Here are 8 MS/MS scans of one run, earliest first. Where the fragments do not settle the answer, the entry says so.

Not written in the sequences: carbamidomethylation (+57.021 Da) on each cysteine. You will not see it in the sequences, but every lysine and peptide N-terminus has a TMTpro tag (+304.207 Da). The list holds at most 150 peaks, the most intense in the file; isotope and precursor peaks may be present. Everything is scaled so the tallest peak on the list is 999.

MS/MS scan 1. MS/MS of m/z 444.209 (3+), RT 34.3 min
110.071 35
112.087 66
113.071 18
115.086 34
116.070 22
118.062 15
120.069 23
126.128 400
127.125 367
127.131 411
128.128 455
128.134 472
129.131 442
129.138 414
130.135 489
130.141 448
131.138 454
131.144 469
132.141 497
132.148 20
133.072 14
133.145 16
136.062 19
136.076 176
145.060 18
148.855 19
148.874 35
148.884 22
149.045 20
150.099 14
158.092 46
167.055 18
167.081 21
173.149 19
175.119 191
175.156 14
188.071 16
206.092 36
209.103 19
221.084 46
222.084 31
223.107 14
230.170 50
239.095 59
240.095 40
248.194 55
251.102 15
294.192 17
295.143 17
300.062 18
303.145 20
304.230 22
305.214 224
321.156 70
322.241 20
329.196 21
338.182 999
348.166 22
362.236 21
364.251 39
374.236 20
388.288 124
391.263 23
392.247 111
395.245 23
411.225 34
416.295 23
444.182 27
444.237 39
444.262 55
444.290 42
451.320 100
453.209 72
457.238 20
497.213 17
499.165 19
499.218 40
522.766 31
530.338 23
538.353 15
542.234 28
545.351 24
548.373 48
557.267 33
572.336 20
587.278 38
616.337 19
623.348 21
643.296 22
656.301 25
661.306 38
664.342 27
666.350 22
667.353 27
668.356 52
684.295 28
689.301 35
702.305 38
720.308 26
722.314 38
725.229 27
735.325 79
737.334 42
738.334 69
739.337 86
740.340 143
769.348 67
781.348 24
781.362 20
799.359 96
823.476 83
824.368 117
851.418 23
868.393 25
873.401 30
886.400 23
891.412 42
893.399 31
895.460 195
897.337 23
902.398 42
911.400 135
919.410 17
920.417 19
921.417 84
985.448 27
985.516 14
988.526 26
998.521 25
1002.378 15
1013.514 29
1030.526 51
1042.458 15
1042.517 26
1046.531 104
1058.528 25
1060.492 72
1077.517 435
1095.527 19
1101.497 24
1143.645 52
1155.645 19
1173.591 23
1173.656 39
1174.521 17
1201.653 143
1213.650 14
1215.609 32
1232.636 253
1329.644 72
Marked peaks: y1 +R = 175.119 | y2 +Y = 338.182 | y3 +D = 453.209 | b1 +S = 392.247 | b3 +YS(+79.97) = 722.314 | y1-NH3 = 158.092 | y2-NH3 = 321.156 | b5-H3PO4 = 895.460 | b6-H3PO4 = 1058.528 | a1 = 364.251 | immonium R-NH3 = 112.087 | immonium Y = 136.076 | tag ion = 305.214 | tag reporter = 126.128 | tag reporter = 127.125 | tag reporter = 127.131 | tag reporter = 128.128 | tag reporter = 128.134 | tag reporter = 129.131 | tag reporter = 129.138 | tag reporter = 130.135 | tag reporter = 130.141 | tag reporter = 131.138 | tag reporter = 131.144 | tag reporter = 132.141 | tag reporter = 132.148 | tag reporter = 133.145
Plausible peptides:
* SYS(+79.97)RDYR - strong
* S(+79.97)YSRDYR - very weak
Localization is not certain.
Formula: C48[13C]7H85N14[15N]2O20P
Theoretical neutral mass: 1329.6039 Da
Neutral mass: 1329.605 Da

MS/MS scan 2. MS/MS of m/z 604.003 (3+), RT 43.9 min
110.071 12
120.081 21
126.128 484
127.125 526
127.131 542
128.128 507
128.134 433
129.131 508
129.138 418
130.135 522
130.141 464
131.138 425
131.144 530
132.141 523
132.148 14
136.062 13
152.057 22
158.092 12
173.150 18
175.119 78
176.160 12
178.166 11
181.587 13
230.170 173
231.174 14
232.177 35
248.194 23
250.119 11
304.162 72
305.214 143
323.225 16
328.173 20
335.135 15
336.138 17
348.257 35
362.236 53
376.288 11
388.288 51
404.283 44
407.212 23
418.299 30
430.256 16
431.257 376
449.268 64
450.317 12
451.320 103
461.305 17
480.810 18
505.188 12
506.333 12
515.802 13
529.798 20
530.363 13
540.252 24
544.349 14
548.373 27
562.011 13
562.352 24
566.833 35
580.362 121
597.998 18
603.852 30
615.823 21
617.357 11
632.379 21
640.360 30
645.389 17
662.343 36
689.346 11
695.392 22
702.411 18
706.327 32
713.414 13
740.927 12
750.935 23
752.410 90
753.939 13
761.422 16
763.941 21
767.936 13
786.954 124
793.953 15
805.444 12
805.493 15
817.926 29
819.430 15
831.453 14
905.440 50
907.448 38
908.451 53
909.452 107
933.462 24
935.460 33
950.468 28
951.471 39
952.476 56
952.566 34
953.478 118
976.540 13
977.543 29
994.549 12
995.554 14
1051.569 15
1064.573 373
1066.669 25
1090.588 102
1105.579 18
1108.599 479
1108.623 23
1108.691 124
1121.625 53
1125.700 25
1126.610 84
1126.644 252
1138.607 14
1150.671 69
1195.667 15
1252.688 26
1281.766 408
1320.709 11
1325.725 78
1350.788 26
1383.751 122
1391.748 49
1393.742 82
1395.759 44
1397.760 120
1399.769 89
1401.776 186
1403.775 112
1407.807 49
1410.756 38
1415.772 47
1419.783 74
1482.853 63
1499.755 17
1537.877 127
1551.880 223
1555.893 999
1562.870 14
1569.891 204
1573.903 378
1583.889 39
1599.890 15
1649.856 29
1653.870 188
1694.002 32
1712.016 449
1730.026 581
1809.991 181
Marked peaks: y1 +K = 451.320 | y2 +E = 580.362 | y3 +D = 695.392 | y4 +G = 752.410 | y6 +PK = 1281.766 | b1 +G = 362.236 | b4++ +S(+79.97)PK = 529.798 | b6++ +GD = 615.823 | y2-H2O = 562.352 | y6-H2O++ = 632.379 | y7-H3PO4 = 1350.788 | b2-H3PO4 = 431.257 | b4-H3PO4++ = 480.810 | b6-H3PO4++ = 566.833 | precursor-H2O+++ = 597.998 | precursor = 1809.991 | tag ion = 305.214 | tag reporter = 126.128 | tag reporter = 127.125 | tag reporter = 127.131 | tag reporter = 128.128 | tag reporter = 128.134 | tag reporter = 129.131 | tag reporter = 129.138 | tag reporter = 130.135 | tag reporter = 130.141 | tag reporter = 131.138 | tag reporter = 131.144 | tag reporter = 132.141 | tag reporter = 132.148
Plausible peptides:
* GS(+79.97)PKGDEK - strong
Formula: C57[13C]21H132N13[15N]6O26P
Theoretical neutral mass: 1808.9855 Da
Neutral mass: 1808.987 Da

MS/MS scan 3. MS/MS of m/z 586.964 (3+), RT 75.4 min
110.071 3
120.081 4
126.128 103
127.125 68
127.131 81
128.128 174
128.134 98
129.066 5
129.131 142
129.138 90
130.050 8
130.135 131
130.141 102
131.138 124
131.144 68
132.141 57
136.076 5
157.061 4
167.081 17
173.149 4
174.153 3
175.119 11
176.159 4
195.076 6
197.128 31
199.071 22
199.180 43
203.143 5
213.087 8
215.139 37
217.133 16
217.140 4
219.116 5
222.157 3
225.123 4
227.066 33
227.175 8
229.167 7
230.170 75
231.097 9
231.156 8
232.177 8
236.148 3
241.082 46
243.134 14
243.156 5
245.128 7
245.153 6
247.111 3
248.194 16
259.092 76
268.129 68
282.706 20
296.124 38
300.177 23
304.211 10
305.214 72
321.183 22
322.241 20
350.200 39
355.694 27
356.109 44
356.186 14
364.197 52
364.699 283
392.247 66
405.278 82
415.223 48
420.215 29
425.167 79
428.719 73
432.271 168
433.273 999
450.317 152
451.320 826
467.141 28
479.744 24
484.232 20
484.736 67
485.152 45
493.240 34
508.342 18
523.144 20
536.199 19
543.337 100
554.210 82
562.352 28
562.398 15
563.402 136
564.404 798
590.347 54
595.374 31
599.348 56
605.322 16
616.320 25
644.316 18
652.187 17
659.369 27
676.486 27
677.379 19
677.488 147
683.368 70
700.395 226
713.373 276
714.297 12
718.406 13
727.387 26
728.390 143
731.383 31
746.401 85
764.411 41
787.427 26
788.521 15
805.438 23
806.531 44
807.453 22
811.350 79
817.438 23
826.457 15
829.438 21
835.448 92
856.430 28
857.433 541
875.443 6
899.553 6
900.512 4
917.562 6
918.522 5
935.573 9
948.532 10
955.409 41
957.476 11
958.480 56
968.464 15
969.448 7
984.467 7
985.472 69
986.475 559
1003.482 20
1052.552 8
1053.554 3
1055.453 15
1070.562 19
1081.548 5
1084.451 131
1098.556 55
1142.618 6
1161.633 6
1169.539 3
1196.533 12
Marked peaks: y1 +R = 175.119 | y5 = 714.297 | y6 +P = 811.350 | y10 = 1169.539 | b1 +S = 392.247 | b3 +PT = 590.347 | b4 +S = 677.379 | b5 +S = 764.411 | b6 +A = 835.448 | b7 +I = 948.532 | y5-H3PO4 = 616.320 | y6-H3PO4 = 713.373 | y7-H3PO4 = 826.457 | b4-H2O = 659.369 | b5-H2O = 746.401 | b6-H2O = 817.438 | a3 = 562.352 | a6 = 807.453 | immonium F = 120.081 | tag ion = 305.214 | tag reporter = 126.128 | tag reporter = 127.125 | tag reporter = 127.131 | tag reporter = 128.128 | tag reporter = 128.134 | tag reporter = 129.131 | tag reporter = 129.138 | tag reporter = 130.135 | tag reporter = 130.141 | tag reporter = 131.138 | tag reporter = 131.144 | tag reporter = 132.141
Plausible peptides:
* SPTSSAIPFQS(+79.97)PR - strong
Formula: C68[13C]7H121N18[15N]2O26P
Theoretical neutral mass: 1757.8674 Da
Neutral mass: 1757.870 Da

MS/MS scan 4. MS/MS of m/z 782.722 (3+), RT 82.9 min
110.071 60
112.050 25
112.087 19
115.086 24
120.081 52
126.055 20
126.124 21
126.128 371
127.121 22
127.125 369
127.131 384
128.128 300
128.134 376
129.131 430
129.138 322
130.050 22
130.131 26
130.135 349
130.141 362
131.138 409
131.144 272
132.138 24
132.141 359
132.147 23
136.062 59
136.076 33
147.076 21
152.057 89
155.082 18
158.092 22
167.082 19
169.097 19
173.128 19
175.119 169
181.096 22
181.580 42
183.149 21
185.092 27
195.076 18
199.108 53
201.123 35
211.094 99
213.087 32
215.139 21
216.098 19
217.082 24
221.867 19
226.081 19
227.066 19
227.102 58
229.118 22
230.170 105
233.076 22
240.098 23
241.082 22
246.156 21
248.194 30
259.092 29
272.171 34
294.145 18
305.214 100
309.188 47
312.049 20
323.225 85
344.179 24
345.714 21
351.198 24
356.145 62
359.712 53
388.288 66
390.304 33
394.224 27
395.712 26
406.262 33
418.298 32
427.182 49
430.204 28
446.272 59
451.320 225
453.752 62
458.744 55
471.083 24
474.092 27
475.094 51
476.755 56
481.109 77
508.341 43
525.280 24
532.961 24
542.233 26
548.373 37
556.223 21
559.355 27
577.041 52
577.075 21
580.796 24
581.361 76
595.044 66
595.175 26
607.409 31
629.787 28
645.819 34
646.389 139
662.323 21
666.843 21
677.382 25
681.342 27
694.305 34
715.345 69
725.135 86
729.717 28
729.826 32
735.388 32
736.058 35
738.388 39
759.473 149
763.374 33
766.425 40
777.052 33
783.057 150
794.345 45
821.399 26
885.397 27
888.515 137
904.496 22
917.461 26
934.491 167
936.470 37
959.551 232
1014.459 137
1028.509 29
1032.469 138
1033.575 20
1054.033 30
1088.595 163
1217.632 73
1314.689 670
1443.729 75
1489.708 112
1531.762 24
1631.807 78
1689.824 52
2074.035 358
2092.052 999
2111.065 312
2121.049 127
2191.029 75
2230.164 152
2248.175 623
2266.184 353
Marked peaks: y1 +R = 175.119 | y2 +A = 246.156 | y4 +SL = 446.272 | y5 +L = 559.355 | y6 +S = 646.389 | y7 +L = 759.473 | y8 +E = 888.515 | y9 +A = 959.551 | y10 +E = 1088.595 | y11 +E = 1217.632 | y12 +P = 1314.689 | y13 +E = 1443.729 | y15 +TS = 1631.807 | b3 +SRS(+79.97) = 715.345 | b6 +TSE = 1032.469 | b8++ +PE = 629.787 | b9++ +E = 694.305 | b10++ +A = 729.826 | b11++ +E = 794.345 | y1-NH3 = 158.092 | b3-H3PO4++ = 309.188 | b4-H3PO4++ = 359.712 | b6-H3PO4 = 934.491 | b6-H2O = 1014.459 | b8-H3PO4++ = 580.796 | b11-H3PO4 = 1489.708 | b13-H3PO4 = 1689.824 | b13-H2O++ = 885.397 | precursor-NH3+++ = 777.052 | internal-EPE = 356.145 | internal-PEEA = 427.182 | internal-PEEAE = 556.223 | immonium R-NH3 = 112.087 | tag ion = 305.214 | tag reporter = 126.124 | tag reporter = 126.128 | tag reporter = 127.121 | tag reporter = 127.125 | tag reporter = 127.131 | tag reporter = 128.128 | tag reporter = 128.134 | tag reporter = 129.131 | tag reporter = 129.138 | tag reporter = 130.131 | tag reporter = 130.135 | tag reporter = 130.141 | tag reporter = 131.138 | tag reporter = 131.144 | tag reporter = 132.138 | tag reporter = 132.141 | tag reporter = 132.147
Plausible peptides:
* SRS(+79.97)TSEPEEAELSLSLAR - weak
* S(+79.97)RSTSEPEEAELSLSLAR - very weak
Localization is not certain.
Neutral mass: 2345.144 Da

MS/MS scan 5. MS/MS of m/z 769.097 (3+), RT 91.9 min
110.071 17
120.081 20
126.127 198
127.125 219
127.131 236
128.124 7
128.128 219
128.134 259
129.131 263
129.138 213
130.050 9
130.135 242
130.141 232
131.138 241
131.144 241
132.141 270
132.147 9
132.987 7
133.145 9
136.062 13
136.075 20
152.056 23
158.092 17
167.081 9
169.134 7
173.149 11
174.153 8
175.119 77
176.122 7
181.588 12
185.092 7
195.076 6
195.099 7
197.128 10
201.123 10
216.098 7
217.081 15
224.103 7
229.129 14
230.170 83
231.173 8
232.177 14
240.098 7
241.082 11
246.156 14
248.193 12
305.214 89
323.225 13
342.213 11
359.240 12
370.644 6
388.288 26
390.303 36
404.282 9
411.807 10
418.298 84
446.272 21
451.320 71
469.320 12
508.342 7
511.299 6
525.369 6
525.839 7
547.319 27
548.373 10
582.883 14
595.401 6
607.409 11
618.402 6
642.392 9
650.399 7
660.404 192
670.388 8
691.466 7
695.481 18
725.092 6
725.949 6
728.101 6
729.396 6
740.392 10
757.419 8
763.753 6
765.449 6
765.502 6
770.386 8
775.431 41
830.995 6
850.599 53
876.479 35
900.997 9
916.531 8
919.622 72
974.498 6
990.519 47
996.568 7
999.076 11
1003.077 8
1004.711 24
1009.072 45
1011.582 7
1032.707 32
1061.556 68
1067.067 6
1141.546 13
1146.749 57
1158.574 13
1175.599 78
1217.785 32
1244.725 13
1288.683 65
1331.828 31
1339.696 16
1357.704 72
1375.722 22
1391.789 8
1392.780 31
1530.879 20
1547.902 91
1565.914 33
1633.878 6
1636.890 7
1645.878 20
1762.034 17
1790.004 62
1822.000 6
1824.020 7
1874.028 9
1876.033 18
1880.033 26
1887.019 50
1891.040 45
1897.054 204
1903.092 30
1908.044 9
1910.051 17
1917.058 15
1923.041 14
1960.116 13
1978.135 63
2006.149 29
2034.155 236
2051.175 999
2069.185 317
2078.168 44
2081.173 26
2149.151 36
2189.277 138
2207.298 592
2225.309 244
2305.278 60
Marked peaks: y1 +R = 175.119 | y2 +A = 246.156 | y3 +L = 359.240 | y4 +S = 446.272 | y5 +T = 547.319 | y6 +I = 660.404 | y7 +D = 775.431 | y8 +T = 876.479 | y9 +N = 990.519 | y10 +A = 1061.556 | y11 +N = 1175.599 | y12 +L = 1288.683 | b1 +L = 418.298 | b2 +K = 850.599 | b5 +S(+79.97)LN = 1244.725 | b9 = 1645.878 | y1-NH3 = 158.092 | y2-NH3 = 229.129 | y3-NH3 = 342.213 | y6-H2O = 642.392 | y7-H2O = 757.419 | y11-NH3 = 1158.574 | y13-H3PO4 = 1357.704 | y14-H3PO4 = 1790.004 | b3-H3PO4 = 919.622 | b4-H3PO4 = 1032.707 | b5-H3PO4 = 1146.749 | b6-H3PO4 = 1217.785 | b7-H3PO4 = 1331.828 | b9-H3PO4 = 1547.902 | b10-H3PO4++ = 830.995 | b11-H3PO4 = 1762.034 | a1 = 390.303 | precursor = 2305.278 | tag ion = 305.214 | tag reporter = 126.127 | tag reporter = 127.125 | tag reporter = 127.131 | tag reporter = 128.124 | tag reporter = 128.128 | tag reporter = 128.134 | tag reporter = 129.131 | tag reporter = 129.138 | tag reporter = 130.135 | tag reporter = 130.141 | tag reporter = 131.138 | tag reporter = 131.144 | tag reporter = 132.141 | tag reporter = 132.147 | tag reporter = 133.145 | y1 13C = 176.122
Plausible peptides:
* LKS(+79.97)LNANTDITSLAR - very strong
Formula: C84[13C]14H172N23[15N]4O33P
Theoretical neutral mass: 2304.2700 Da
Neutral mass: 2304.269 Da

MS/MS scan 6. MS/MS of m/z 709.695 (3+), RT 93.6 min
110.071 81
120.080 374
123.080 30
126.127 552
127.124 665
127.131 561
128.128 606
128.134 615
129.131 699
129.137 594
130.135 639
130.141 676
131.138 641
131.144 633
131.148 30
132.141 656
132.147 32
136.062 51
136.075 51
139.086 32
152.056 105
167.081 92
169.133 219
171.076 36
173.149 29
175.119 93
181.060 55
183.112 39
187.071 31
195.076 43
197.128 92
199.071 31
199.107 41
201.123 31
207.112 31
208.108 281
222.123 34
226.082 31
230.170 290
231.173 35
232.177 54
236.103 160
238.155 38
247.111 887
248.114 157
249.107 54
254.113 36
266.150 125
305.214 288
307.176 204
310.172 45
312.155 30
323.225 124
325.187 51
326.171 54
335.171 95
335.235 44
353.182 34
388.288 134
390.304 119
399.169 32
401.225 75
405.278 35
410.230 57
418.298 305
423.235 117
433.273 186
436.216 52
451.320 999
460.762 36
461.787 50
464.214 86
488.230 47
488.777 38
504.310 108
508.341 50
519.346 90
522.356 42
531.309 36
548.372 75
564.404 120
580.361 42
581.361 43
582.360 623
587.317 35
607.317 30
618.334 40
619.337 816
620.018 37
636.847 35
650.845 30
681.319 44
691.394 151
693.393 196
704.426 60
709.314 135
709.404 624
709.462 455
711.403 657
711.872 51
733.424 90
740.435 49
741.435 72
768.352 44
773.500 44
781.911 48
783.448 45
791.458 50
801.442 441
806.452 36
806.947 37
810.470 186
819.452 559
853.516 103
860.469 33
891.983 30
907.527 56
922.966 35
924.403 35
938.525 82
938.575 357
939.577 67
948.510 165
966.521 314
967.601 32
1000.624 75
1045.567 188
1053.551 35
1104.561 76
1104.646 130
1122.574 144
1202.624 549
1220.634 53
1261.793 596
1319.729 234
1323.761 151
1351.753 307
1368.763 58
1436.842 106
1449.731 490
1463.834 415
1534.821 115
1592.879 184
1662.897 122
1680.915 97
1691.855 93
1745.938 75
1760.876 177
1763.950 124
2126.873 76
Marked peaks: y1 +K = 451.320 | y2 +M = 582.360 | y3 +E = 711.403 | y4 +V = 810.470 | y5 +P = 907.527 | b1 +Q = 433.273 | b2 +A = 504.310 | b3 +D = 619.337 | b5 +LS = 819.452 | b6 +F = 966.521 | b7 +S = 1053.551 | y3-H2O = 693.393 | y6-H3PO4++ = 488.777 | b5-H2O = 801.442 | b6-H2O = 948.510 | b8-H3PO4 = 1122.574 | a1 = 405.278 | a5 = 791.458 | a6 = 938.525 | internal-PVE = 326.171 | immonium F = 120.080 | tag ion = 305.214 | tag reporter = 126.127 | tag reporter = 127.124 | tag reporter = 127.131 | tag reporter = 128.128 | tag reporter = 128.134 | tag reporter = 129.131 | tag reporter = 129.137 | tag reporter = 130.135 | tag reporter = 130.141 | tag reporter = 131.138 | tag reporter = 131.144 | tag reporter = 131.148 | tag reporter = 132.141 | tag reporter = 132.147
Plausible peptides:
* QADLSFSS(+79.97)PVEMK - strong
* QADLSFS(+79.97)SPVEMK - very weak
Localization is not certain.
Formula: C78[13C]14H150N17[15N]4O31PS
Theoretical neutral mass: 2126.0616 Da
Neutral mass: 2126.063 Da

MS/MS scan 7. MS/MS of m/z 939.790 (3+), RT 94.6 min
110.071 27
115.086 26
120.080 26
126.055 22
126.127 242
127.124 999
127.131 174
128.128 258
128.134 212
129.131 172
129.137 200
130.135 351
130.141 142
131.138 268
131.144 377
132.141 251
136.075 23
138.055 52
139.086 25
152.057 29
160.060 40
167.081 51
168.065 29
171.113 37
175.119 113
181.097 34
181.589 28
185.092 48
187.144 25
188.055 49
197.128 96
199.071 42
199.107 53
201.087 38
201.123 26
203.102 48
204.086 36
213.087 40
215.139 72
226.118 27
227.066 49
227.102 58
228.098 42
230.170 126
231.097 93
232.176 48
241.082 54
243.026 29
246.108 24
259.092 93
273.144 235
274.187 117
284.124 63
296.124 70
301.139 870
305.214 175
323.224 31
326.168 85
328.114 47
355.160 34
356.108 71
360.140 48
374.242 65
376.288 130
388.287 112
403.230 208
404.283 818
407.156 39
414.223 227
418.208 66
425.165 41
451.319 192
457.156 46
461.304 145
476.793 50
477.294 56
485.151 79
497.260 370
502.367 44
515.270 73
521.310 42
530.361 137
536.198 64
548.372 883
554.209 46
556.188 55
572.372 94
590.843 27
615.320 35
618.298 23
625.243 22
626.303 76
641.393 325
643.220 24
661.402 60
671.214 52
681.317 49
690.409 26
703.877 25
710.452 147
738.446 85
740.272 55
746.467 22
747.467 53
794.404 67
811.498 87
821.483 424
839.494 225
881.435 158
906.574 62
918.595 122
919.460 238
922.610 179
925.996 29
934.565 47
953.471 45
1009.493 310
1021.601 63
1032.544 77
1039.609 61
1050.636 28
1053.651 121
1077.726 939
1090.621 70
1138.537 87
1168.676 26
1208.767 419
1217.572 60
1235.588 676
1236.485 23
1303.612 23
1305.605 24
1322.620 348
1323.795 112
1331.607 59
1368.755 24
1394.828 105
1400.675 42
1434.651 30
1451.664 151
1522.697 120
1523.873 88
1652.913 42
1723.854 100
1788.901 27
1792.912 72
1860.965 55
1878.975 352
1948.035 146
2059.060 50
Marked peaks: y1 +R = 175.119 | y2 +V = 274.187 | y3 +E = 403.230 | y5 +YD = 681.317 | y6 +L = 794.404 | y7 +S = 881.435 | y9 +GA = 1009.493 | y10 +E = 1138.537 | y11 +P = 1235.588 | y11++ = 618.298 | y12 +S = 1322.620 | y13 +E = 1451.664 | y14 +A = 1522.697 | b1 +V = 404.283 | b3 +PA = 572.372 | y11-H2O = 1217.572 | y12-NH3 = 1305.605 | b4-H3PO4 = 641.393 | b5-H3PO4 = 738.446 | b6-H3PO4 = 839.494 | b6-H2O = 919.460 | b7-H2O = 1032.544 | b8-H3PO4 = 1039.609 | a1 = 376.288 | internal-SSA-H2O = 228.098 | internal-SSA = 246.108 | internal-PEG = 284.124 | internal-PEGA = 355.160 | immonium Y = 136.075 | tag ion = 305.214 | tag reporter = 126.127 | tag reporter = 127.124 | tag reporter = 127.131 | tag reporter = 128.128 | tag reporter = 128.134 | tag reporter = 129.131 | tag reporter = 129.137 | tag reporter = 130.135 | tag reporter = 130.141 | tag reporter = 131.138 | tag reporter = 131.144 | tag reporter = 132.141
Plausible peptides:
* VPAS(+79.97)PTLSSAAESPEGASLYDEVR - very strong
Formula: C112[13C]7H191N28[15N]2O46P
Theoretical neutral mass: 2816.3442 Da
Neutral mass: 2816.348 Da

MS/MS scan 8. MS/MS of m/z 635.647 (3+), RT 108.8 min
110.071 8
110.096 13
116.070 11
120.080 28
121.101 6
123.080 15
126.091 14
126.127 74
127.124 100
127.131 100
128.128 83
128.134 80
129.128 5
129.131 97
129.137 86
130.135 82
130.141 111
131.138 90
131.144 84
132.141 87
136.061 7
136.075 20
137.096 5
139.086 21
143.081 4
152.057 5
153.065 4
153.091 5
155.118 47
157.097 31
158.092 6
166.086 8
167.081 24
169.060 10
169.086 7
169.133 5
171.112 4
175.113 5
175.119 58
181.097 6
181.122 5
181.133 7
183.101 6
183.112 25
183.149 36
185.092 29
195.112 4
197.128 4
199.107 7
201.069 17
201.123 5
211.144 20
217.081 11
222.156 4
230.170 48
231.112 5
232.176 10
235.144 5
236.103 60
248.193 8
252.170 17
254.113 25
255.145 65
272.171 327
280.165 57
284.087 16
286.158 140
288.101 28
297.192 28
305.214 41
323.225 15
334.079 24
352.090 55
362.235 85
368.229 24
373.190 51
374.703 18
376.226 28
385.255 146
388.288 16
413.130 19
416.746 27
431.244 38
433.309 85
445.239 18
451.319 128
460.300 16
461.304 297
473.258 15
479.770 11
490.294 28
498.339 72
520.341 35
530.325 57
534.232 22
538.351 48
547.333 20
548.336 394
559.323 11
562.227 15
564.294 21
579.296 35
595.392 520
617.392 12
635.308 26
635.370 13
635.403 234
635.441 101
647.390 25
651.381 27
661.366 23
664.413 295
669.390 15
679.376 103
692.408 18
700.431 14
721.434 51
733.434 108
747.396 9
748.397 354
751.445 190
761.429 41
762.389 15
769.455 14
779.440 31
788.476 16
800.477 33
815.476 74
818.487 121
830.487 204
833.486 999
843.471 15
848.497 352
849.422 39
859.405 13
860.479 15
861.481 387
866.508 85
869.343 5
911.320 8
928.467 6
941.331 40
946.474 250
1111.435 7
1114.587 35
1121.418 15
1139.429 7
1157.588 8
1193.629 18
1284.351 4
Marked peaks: y1 +R = 175.119 | y2 +P = 272.171 | y3 +L = 385.255 | y4 +L = 498.339 | y5 +P = 595.392 | y6 +S(+79.97) = 762.389 | y7 +S = 849.422 | y8 +P = 946.474 | b1 +G = 362.235 | b2 +V = 461.304 | b3 +S = 548.336 | b4 +M = 679.376 | y1-NH3 = 158.092 | y2-NH3 = 255.145 | y3-NH3 = 368.229 | y6-H3PO4 = 664.413 | y7-H3PO4 = 751.445 | y7-H3PO4++ = 376.226 | y8-H3PO4 = 848.497 | y8-H2O = 928.467 | b3-H2O = 530.325 | b4-H2O = 661.366 | b5-H3PO4 = 748.397 | b6-H3PO4 = 861.481 | a2 = 433.309 | a3 = 520.341 | a4 = 651.381 | internal-PS-CO = 157.097 | internal-PS-H2O = 167.081 | internal-LP-CO = 183.149 | internal-PS = 185.092 | internal-LP = 211.144 | internal-PSS(+79.97)-H2O = 334.079 | internal-PSS(+79.97) = 352.090 | internal-PSS(+79.97)PL = 562.227 | tag ion = 305.214 | tag reporter = 126.127 | tag reporter = 127.124 | tag reporter = 127.131 | tag reporter = 128.128 | tag reporter = 128.134 | tag reporter = 129.128 | tag reporter = 129.131 | tag reporter = 129.137 | tag reporter = 130.135 | tag reporter = 130.141 | tag reporter = 131.138 | tag reporter = 131.144 | tag reporter = 132.141
Plausible peptides:
* GVSMS(+79.97)LPSS(+79.97)PLLPR - very strong
Formula: C71[13C]7H136N18[15N]2O28P2S
Theoretical neutral mass: 1903.9204 Da
Neutral mass: 1903.919 Da

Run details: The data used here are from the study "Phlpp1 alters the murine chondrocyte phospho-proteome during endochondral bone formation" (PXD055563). Sample organism: Mus musculus. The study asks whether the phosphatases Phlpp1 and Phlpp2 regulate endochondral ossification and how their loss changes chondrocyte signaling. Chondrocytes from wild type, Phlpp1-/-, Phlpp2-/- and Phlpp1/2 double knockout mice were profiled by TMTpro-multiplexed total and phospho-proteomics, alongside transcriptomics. The sample: material: chondrocytes; extract: phosphopeptide enriched (Fe-NTA); fraction: 10. Proteolysis was carried out with trypsin. Which instrument? Orbitrap Fusion Lumos.